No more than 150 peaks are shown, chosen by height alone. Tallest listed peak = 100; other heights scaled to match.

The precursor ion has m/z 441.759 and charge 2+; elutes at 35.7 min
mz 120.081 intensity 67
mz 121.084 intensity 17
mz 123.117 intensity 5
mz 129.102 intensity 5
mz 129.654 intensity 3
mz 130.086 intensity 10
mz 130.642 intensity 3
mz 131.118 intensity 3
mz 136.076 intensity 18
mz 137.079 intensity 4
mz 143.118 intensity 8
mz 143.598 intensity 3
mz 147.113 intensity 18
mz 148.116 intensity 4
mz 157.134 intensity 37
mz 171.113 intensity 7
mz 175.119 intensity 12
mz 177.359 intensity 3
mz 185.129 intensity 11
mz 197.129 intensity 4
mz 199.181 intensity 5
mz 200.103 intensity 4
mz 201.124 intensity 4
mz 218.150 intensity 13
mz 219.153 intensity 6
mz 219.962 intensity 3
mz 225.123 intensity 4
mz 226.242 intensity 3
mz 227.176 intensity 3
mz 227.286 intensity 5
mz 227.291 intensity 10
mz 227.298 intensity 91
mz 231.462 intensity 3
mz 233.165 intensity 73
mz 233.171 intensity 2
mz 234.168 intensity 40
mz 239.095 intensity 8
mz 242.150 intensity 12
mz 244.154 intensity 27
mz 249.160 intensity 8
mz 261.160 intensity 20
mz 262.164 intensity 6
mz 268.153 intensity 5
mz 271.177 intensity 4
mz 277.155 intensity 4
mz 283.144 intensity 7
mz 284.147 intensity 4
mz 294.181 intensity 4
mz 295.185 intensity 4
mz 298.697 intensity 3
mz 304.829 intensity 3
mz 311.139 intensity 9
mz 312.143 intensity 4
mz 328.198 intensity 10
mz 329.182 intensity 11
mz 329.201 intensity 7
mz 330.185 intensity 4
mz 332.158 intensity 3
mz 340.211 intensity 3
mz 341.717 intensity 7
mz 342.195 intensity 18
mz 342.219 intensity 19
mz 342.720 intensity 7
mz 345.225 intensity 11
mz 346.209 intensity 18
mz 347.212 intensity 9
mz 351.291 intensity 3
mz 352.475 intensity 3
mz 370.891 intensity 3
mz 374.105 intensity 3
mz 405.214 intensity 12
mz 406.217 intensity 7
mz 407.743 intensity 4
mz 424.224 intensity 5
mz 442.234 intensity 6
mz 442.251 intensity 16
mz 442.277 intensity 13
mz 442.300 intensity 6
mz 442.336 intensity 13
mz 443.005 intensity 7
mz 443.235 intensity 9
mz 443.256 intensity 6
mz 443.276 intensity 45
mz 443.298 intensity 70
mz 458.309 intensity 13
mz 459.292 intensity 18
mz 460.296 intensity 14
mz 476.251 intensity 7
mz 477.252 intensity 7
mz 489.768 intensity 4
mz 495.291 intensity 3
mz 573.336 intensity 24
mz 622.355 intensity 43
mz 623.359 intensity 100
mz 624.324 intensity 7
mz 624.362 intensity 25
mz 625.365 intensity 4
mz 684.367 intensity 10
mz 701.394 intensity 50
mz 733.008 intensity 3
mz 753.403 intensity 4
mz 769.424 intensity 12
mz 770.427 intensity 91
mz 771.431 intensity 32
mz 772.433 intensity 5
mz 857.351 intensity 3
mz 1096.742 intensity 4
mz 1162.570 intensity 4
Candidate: IFYLQAK (high)
Monoisotopic mass: 881.5011 Da
Explained intensity: 28%
Protein: Urea transporter 1 (SLC14A1, Q13336)
Measured neutral mass: 881.503 Da
Peaks accounted for: 120.081 immonium F, 121.084 immonium F isotope, 129.102 y1-H2O, 130.086 y1-NH3, 136.076 immonium Y, 137.079 immonium Y isotope, 147.113 y1, 148.116 y1 isotope, 201.124 y2-NH3, 218.150 y2, 233.165 a2, 261.160 b2, 262.164 b2 isotope, 328.198 y3-H2O, 329.182 y3-NH3, 330.185 y3-NH3 isotope, 346.209 y3, 347.212 y3 isotope, 405.214 YLQ internal, 424.224 b3, 459.292 y4, 476.251 YLQA internal, 622.355 y5, 769.424 y6

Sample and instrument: The material is from Homo sapiens. Protease: trypsin. The measurements used Orbitrap Exploris 480 as the mass spectrometer and HCD for fragmentation.